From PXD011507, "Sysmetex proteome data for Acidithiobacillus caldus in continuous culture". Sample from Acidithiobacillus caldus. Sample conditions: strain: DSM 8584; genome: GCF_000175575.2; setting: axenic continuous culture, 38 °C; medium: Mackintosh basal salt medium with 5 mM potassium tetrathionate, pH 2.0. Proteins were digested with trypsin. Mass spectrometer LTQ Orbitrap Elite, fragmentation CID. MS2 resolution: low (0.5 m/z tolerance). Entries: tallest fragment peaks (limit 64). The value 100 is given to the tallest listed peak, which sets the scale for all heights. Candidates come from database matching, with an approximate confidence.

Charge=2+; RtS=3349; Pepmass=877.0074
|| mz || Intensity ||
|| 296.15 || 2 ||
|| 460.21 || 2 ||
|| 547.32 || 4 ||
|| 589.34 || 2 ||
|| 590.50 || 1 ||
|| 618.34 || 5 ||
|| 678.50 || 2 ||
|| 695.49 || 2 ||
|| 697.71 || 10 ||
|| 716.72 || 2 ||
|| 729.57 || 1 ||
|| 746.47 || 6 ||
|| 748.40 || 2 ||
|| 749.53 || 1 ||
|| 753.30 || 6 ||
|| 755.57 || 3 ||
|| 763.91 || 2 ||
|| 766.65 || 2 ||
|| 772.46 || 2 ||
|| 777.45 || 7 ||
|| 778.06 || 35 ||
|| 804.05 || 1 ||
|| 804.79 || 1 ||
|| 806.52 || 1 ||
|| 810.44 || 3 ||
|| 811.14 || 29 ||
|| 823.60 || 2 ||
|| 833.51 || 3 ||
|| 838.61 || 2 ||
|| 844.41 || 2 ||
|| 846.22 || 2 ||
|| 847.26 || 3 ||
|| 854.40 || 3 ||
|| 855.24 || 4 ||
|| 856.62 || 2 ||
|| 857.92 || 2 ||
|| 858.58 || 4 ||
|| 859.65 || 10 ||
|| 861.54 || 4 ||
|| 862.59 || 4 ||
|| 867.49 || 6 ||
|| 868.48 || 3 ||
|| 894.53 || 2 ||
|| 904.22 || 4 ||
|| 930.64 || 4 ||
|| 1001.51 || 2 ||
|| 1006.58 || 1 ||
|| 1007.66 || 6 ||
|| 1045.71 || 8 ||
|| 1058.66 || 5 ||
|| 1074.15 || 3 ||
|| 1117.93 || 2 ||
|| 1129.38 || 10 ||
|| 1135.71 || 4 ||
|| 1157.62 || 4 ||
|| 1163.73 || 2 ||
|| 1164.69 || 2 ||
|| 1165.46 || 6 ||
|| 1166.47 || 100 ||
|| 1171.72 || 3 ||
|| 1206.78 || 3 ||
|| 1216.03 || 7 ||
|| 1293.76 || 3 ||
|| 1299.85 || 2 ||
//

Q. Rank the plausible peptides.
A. ILNLQLQALQASNQAK
Assignment confidence: secure
Other contenders: none

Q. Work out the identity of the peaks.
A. y4 (460.21), y5 (547.32), y6 (618.34), b6-NH3 (678.50), y7 (746.47), y8 (859.65), y9 (930.64), b9 (1007.66), y10 (1058.66), b10 (1135.71), y11 (1171.72), b11 (1206.78), b12 (1293.76)

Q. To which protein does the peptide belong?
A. Fimbrial protein (BAE30_09295, A0A1E7YUJ3), residues 422 to 437.

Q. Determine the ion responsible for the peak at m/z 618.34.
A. It is y6 at m/z 618.34: the last 6 residues (ASNQAK), charge 1+.

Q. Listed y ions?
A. y4, y5, y6, y7, y8, y9, y10 and y11.